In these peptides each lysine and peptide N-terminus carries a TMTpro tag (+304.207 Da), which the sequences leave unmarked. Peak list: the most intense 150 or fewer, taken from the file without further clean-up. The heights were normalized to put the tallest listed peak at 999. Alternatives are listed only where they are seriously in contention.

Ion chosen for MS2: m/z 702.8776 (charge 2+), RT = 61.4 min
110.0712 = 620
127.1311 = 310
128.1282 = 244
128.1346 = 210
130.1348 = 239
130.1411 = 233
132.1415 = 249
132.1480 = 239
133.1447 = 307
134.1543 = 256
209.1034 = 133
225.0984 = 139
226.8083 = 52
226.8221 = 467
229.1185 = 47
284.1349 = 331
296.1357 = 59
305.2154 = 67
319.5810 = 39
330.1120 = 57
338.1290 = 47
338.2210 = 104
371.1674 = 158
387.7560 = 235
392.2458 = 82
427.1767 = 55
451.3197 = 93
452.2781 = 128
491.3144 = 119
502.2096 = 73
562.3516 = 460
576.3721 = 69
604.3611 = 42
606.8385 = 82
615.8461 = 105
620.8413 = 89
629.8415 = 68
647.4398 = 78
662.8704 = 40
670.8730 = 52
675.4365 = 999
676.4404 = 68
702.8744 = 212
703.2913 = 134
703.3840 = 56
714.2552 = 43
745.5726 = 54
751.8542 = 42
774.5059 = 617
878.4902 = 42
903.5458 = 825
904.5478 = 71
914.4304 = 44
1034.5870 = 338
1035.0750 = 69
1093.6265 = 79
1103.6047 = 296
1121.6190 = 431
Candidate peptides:
#1 SVALVEMSHAG (confidence 0.99)
Mods: only the fixed ones
Chemical formula: C54[13C]7H102N14[15N]2O19S
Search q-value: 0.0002
Protein's organism: Bdellovibrio bacteriovorus
Precursor neutral mass: 1403.741 Da
Fragment annotation: immonium H at 110.0712; tag reporter at 127.1311; tag reporter at 128.1282; tag reporter at 128.1346; tag reporter at 130.1348; tag reporter at 130.1411; tag reporter at 132.1415; tag reporter at 132.1480; tag reporter at 133.1447; tag reporter at 134.1543; HA internal at 209.1034; SH internal at 225.0984; VE internal at 229.1185; y3 at 284.1349; SHA internal at 296.1357; cleaved tag at 305.2154; y4 at 371.1674; b1 at 392.2458; MSHA internal at 427.1767; b2 at 491.3144; y5 at 502.2096; b3 at 562.3516; b9-18(2+) at 620.8413; b9(2+) at 629.8415; a4 at 647.4398; b4 at 675.4365; b4 13C at 676.4404; precursor(2+) at 702.8744; b5 at 774.5059; b6 at 903.5458; b6 13C at 904.5478; b7 at 1034.5870; a8 at 1093.6265; b8-18 at 1103.6047; b8 at 1121.6190

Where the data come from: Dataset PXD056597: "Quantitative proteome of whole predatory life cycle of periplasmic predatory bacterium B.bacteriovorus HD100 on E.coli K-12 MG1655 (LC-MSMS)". This sample is of Bdellovibrio bacteriovorus HD100 origin. Recorded for this sample: strain: HD100 and K-12 MG1655; material: cell pellet; genotype: wild type; medium: Ca/HEPES buffer. Proteolysis: trypsin. Instrument | Orbitrap Fusion Lumos.